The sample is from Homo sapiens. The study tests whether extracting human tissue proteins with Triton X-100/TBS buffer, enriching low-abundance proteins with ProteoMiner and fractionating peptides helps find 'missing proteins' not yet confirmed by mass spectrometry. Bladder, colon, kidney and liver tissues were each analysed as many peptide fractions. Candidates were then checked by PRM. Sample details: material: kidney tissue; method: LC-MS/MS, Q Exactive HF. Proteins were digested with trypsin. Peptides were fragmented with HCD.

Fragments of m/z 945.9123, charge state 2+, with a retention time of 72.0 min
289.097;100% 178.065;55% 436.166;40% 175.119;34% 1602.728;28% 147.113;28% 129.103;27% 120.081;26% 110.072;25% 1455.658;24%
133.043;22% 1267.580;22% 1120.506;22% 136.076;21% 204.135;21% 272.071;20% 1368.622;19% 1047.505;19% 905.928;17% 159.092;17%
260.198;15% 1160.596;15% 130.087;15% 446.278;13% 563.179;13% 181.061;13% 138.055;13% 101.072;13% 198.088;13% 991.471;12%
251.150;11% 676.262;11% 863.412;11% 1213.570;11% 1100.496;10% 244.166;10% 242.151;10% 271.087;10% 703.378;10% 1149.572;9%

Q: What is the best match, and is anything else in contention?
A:
1. C[Carbamidomethyl]QFSTFEQC[Carbamidomethyl]QEWLK (99%)

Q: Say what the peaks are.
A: 101.072 -> imm(Q), 120.081 -> imm(F), 129.103 -> y1-H2O, 130.087 -> y1-NH3, 133.043 -> a1, 147.113 -> y1, 159.092 -> imm(W), 260.198 -> y2, 271.087 -> b2-H2O, 272.071 -> b2-NH3, 289.097 -> b2, 436.166 -> b3, 446.278 -> y3, 703.378 -> y5, 863.412 -> y6, 991.471 -> y7, 1120.506 -> y8, 1267.580 -> y9, 1368.622 -> y10, 1455.658 -> y11, 1602.728 -> y12